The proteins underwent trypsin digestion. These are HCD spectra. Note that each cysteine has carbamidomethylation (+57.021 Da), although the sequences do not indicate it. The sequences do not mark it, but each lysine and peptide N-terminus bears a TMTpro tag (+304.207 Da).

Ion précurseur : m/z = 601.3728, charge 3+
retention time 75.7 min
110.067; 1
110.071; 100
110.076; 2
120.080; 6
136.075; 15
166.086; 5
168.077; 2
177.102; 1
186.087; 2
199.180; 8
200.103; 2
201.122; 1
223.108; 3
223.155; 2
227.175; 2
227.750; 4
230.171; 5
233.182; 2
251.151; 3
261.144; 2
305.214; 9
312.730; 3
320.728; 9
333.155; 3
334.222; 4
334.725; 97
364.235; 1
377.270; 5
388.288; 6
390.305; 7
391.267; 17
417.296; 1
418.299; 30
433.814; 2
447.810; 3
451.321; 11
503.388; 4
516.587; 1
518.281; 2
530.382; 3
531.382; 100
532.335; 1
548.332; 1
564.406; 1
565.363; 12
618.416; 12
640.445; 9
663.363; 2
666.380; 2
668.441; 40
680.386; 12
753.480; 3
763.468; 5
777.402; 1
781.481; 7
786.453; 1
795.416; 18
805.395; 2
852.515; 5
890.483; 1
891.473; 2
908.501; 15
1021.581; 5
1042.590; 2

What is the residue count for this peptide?
The peptide is 10 residues long.

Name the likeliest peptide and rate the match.
  LLHIIIDDNK (99%)

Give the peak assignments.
{"imm H": 110.07, "b2": 531.38, "b3 2+": 334.73, "b3": 668.44, "b1": 418.30, "y4": 795.42, "b4 2+": 391.27, "y5": 908.50, "y2": 565.36, "y3": 680.39, "y1": 451.32, "whole tag": 305.21, "a3": 640.45, "int(II-CO)": 199.18, "a1": 390.31, "y6": 1021.58, "a2": 503.39, "b5 2+": 447.81, "int(LH)": 251.15, "int(LH-CO)": 223.16, "y3-NH3": 663.36, "y5-NH3": 891.47, "int(II)": 227.18, "y4-H2O": 777.40, "y5-H2O": 890.48, "int(LHI)": 364.24, "y2-NH3": 548.33}

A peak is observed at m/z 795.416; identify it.
Ion: y4. m/z: 795.416. Corresponds to the last 4 residues (DDNK), charge 1+.

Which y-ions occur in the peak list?
y1, y2, y3, y4, y5 and y6.

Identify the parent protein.
Condensin complex subunit 3 (NCAPG, Q9BPX3), residues 448 to 457.

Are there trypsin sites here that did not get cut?
The peptide contains none.